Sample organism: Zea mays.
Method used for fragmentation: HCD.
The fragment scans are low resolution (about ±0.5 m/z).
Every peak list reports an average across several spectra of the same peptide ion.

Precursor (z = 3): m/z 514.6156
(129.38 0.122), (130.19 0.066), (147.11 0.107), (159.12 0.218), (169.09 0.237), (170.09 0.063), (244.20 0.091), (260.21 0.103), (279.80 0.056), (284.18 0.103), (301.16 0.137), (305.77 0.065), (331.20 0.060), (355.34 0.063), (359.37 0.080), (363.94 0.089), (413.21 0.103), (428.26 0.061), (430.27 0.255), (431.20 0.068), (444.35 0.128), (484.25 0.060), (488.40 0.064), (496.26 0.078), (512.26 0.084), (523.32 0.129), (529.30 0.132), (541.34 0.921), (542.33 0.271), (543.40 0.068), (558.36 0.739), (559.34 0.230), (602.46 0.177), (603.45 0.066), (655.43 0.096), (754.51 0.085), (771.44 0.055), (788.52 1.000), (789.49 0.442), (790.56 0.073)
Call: KSDLNPVWNEVLK (confidence 0.99)
Chemical formula: C70H112N18O21 | Calculated monoisotopic mass: 1540.8249 Da | Intensity explained: 53%
Assignments:
y(1)+ 147.11
immonium W 159.12
y(2)+ 260.21
b(5)++ 279.80
b(3)+ 331.20
y(3)+ 359.37
b(4)+ or y(7)++ 444.35
y(4)+ 488.40
b(5)+ 558.36
b(5)+ isotope 559.34
y(5)+ 602.46
y(5)+ isotope 603.45
b(6)+ 655.43
b(7)+ 754.51
y(6)-NH3+ 771.44
y(6)+ 788.52
y(6)+ isotope 789.49